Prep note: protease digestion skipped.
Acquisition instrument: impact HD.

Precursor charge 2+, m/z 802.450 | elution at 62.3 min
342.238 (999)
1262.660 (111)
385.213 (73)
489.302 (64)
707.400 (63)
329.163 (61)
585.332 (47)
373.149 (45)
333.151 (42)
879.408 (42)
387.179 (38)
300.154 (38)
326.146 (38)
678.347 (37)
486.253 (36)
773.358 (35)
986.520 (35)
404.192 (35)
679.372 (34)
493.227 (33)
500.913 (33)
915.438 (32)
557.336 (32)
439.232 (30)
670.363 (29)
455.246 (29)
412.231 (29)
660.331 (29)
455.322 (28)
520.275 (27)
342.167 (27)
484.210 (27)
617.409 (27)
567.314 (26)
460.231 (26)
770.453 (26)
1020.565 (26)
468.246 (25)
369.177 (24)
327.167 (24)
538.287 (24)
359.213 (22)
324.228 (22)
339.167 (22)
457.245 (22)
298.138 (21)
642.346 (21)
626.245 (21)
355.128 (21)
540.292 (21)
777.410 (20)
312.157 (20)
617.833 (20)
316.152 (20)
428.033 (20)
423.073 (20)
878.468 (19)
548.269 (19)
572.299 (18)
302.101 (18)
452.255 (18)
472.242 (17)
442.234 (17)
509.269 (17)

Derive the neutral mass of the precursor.
(m/z − 1.00728) × 2 = 1602.885 Da.

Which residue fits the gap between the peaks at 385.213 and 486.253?
Subtraction gives 101.040, which matches the residue mass of threonine (T) (101.048).

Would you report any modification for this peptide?
Modifications to report: none.

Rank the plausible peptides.
- VVGETVGKTDYIPLL | secure, 99%

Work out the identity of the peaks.
y(3) = 342.238; b(12) = 1262.660; b(4) = 385.213; b(6) = 585.332; b(5) = 486.253; b(10) = 986.520; int(TDYI) = 493.227; y(4) = 455.322; b(6)-18 = 567.314; b(8) = 770.453; b(5)-18 = 468.246; y(3)-18 = 324.228; b(7) = 642.346

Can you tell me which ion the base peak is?
m/z 342.238 is assigned as y(3), that is, the last 3 residues (PLL), charge 1+.

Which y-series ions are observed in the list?
y3 and y4.

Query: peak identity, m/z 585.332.
The annotation at m/z 585.332 is b(6), which stands for the first 6 residues (VVGETV), charge 1+.

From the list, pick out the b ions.
b4, b5, b6, b7, b8, b10 and b12.